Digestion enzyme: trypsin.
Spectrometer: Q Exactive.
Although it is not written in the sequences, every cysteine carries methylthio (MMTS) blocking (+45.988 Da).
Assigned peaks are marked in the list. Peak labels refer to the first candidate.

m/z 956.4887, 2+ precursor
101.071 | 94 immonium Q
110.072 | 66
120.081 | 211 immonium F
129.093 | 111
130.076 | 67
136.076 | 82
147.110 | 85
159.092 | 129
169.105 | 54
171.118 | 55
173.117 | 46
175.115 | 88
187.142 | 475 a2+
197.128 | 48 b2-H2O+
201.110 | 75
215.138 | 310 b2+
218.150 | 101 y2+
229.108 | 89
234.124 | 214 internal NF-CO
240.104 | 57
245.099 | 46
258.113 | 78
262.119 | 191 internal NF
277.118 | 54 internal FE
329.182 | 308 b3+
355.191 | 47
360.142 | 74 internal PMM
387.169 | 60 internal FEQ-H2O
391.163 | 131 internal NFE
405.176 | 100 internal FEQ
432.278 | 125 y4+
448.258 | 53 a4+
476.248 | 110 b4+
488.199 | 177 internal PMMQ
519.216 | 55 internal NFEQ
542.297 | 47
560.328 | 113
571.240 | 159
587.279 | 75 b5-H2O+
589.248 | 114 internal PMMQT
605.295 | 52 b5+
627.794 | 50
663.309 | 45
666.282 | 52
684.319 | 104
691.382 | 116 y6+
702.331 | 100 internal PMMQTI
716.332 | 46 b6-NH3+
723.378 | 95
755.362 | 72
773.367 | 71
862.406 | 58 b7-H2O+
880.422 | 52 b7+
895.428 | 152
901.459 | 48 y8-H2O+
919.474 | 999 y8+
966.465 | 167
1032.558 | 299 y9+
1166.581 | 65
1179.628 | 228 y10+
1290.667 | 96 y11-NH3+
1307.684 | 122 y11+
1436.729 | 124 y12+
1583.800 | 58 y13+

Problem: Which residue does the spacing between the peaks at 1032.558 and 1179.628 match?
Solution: Observed 147.070, residue mass 147.068, matched to phenylalanine (F).

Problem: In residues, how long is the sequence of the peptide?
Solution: A total of 16 residues.

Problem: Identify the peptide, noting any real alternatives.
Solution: TLNFEQFLPMMQTIAK
Posterior probability: 99%

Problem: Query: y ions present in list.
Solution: y2, y4, y6, y8, y9, y10, y11, y12 and y13.

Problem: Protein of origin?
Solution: Myosin, light chain 6, alkali, smooth muscle and non-muscle (MYL6, A0A8V1A2T1), residues 85 to 100.

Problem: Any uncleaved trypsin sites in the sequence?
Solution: No missed sites.